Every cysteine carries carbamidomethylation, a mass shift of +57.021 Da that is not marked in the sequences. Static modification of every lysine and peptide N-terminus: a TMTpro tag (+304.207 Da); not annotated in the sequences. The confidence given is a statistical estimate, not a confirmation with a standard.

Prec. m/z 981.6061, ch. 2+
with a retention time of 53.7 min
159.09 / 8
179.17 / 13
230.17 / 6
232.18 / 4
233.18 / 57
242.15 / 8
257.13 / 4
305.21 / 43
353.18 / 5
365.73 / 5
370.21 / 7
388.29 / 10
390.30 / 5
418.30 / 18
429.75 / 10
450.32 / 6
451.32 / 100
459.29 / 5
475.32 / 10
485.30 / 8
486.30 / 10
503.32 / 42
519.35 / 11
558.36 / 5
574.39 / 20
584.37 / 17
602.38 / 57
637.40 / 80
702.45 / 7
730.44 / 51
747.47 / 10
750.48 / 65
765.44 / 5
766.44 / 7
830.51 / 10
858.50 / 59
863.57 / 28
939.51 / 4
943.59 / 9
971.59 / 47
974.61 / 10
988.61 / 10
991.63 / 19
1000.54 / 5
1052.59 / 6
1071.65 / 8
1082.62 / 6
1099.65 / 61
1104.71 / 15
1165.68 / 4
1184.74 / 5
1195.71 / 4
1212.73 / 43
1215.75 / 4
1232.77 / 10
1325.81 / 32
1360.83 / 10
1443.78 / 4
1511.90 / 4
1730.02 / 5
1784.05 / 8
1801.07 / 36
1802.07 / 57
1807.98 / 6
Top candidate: PTVQQLQILWK
ID confidence: very strong, 99%
Mods: only the fixed ones | Formula: C80[13C]14H154N18[15N]4O22 | Calculated mass: 1961.1959 Da | Error: +0.9 ppm | Matched intensity: 73% | Bonds covered: 9 of 10 | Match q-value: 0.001 | Protein match: Phospholipase A-2-activating protein (PLAA, Q9Y263) | Protein's organism: Homo sapiens | Stretches of unproven order: P1-T2
Labelled peaks: 451.32 (y1 +K), 637.40 (y2 +W), 750.48 (y3 +L), 863.57 (y4 +I), 991.63 (y5 +Q), 1104.71 (y6 +L), 1232.77 (y7 +Q), 1360.83 (y8 +Q), 503.32 (b2 +PT), 602.38 (b3 +V), 730.44 (b4 +Q), 858.50 (b5 +Q), 971.59 (b6 +L), 1099.65 (b7 +Q), 1212.73 (b8 +I), 1325.81 (b9 +L), 1511.90 (b10 +W), 974.61 (y5-NH3), 1215.75 (y7-NH3), 485.30 (b2-H2O), 584.37 (b3-H2O), 1082.62 (b7-NH3), 1195.71 (b8-NH3), 475.32 (a2), 574.39 (a3), 702.45 (a4), 830.51 (a5), 943.59 (a6), 1071.65 (a7), 1184.74 (a8), 242.15 (internal QL), 257.13 (internal QQ), 370.21 (internal QQL), 159.09 (immonium W), 305.21 (tag ion)

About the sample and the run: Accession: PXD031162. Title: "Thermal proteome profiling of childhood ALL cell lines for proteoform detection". The sample was sourced from Homo sapiens. The sample: material: cells; health: childhood B cell precursor acute lymphoblastic leukemia; extract: soluble protein after heat treatment; fraction: 56. Protease: trypsin. These are HCD spectra acquired on Q Exactive HF.